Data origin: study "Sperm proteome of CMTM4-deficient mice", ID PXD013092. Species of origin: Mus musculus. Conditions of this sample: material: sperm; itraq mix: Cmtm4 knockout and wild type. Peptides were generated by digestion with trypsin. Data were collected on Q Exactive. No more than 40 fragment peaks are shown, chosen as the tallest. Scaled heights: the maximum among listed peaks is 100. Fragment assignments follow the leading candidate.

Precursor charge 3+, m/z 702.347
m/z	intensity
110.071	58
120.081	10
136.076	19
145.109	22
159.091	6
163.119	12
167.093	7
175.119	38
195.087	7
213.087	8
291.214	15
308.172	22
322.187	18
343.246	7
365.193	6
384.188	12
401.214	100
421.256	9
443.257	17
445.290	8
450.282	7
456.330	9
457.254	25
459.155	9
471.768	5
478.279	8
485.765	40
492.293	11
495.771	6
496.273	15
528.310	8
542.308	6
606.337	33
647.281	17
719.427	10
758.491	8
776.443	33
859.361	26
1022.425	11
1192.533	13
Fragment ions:
ion	m/z
y(1) +R	175.119
y(3) +PE	401.214
y(5) +MD	647.281
y(7) +PD	859.361
y(8) +Y	1022.425
y(10) +GL	1192.533
b(1) +(itraq4)-Y	308.172
b(2) +I	421.256
b(3) +A	492.293
b(4) +N	606.337
b(5) +L	719.427
b(6) +G	776.443
b(7)++ +H	457.254
b(8)++ +G	485.765
b(9)++ +L	542.308
y(3)-NH3	384.188
GH-CO internal	167.093
GH internal	195.087
PD internal	213.087
LGHG internal	365.193
PDMD internal	459.155
imm(H)	110.071
imm(Y)	136.076
whole tag	145.109
Leading candidate: (itraq4)-YIANLGHGLYPDMDPER (99%)
Modifications: an iTRAQ 4-plex tag on the N-terminus
Elemental formula: C91[13C]3H141N24[15N]O28S
Bonds covered: 13 of 16
Residues whose order the peaks leave open: P11-D12, M13-D14, P15-E16